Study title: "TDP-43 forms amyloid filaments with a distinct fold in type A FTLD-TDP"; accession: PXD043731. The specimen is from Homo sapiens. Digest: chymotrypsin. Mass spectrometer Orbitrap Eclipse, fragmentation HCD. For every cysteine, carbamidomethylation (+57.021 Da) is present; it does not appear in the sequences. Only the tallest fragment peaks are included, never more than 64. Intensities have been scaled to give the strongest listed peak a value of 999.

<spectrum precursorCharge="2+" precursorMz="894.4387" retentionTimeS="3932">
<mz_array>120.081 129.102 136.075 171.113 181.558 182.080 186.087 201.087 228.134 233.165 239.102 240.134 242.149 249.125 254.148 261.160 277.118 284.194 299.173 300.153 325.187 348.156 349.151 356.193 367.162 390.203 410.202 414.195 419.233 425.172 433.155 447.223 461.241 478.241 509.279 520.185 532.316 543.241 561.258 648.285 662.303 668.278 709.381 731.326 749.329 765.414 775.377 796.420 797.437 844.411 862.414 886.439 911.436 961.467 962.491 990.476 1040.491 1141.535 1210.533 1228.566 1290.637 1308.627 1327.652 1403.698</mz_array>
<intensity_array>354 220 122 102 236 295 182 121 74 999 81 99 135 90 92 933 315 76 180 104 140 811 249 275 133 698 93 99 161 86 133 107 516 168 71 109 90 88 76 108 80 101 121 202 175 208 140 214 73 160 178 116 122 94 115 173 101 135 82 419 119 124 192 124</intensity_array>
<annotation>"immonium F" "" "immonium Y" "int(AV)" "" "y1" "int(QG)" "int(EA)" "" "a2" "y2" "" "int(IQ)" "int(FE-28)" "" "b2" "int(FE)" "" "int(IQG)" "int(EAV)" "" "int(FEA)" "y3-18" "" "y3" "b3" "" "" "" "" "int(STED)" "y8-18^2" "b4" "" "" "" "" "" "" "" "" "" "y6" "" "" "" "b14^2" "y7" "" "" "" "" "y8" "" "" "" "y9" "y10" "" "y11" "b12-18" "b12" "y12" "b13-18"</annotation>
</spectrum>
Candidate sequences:
- IFEAVSTEDSKTIQGY (near certain)
Mods: none
Molecular formula: C79H122N18O29
Theoretical neutral mass: 1786.8625 Da
Matched intensity: 67%
Cleavages seen: 13 of 15
Measured neutral mass: 1786.863 Da
Order not shown by the fragments: I1-F2, K11-T12